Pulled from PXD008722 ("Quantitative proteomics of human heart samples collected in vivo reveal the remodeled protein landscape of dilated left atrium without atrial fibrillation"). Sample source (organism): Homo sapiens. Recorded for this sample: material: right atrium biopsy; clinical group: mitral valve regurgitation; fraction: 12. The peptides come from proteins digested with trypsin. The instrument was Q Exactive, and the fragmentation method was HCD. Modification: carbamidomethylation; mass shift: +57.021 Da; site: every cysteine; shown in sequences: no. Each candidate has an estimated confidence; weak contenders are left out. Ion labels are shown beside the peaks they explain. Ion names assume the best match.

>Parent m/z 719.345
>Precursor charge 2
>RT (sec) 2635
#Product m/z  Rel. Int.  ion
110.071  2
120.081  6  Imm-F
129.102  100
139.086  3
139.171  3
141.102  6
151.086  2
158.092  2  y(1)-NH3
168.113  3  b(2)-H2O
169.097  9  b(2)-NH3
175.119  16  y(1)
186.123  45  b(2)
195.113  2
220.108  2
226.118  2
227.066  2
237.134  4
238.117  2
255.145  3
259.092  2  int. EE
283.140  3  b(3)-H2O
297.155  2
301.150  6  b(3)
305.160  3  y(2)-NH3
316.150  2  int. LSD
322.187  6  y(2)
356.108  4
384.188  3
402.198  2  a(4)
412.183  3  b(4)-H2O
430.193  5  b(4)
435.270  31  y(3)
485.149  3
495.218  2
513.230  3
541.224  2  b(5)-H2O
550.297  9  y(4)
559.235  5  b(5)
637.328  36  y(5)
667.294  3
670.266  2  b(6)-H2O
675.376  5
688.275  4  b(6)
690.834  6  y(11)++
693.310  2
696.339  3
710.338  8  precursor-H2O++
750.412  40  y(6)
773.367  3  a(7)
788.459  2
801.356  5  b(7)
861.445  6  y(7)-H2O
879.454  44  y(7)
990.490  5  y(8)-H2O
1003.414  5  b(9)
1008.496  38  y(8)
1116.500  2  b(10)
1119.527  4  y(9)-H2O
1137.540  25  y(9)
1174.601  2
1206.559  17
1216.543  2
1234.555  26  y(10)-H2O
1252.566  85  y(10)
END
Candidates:
* GKS[Formyl]EEELSDLFR (90%)
Mods: formylation on S3
Theoretical neutral mass: 1436.6783 Da
Intensity explained: 73%
Backbone bonds with an ion: 11 of 11
Protein's organism: Homo sapiens
Order not shown by the fragments: none